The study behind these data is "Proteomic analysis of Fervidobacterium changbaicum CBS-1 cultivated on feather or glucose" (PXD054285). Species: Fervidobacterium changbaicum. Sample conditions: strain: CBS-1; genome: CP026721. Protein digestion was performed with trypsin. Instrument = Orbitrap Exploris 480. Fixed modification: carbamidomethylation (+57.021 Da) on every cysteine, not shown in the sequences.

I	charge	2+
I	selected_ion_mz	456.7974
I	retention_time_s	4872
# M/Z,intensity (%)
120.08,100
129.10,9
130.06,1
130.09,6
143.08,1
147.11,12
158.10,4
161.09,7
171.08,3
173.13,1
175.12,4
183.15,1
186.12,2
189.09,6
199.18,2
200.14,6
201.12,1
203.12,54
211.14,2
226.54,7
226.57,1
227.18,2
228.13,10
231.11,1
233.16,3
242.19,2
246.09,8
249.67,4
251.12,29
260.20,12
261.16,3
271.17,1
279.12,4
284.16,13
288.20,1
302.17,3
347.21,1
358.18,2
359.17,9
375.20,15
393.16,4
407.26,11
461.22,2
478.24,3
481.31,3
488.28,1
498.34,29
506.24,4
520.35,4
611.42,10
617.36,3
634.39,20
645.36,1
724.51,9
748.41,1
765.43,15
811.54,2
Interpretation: TSLLPLLR - high
Formula: C42H77N11O11 | Calculated mass: 911.5804 Da | Precursor error: -0.2 ppm | Protein's organism: Fervidobacterium changbaicum | Precursor neutral mass: 911.580 Da | Stretches of unproven order: P5-L6
What each peak is:
a2+	161.09
b2-H2O+	171.08
y1+	175.12
b2+	189.09
y4++	249.67
y2-NH3+	271.17
b3-H2O+	284.16
y2+	288.20
b3+	302.17
y4-NH3+	481.31
y4+	498.34
y5+	611.42
y6+	724.51
y7+	811.54
Probable second peptide in the scan: FMNLFLK (2+), giving y1+ 147.11, y2+ 260.20, b2+ 279.12, b3+ 393.16, y3+ 407.26, b4+ 506.24, y4+ 520.35, y5+ 634.39, y6+ 765.43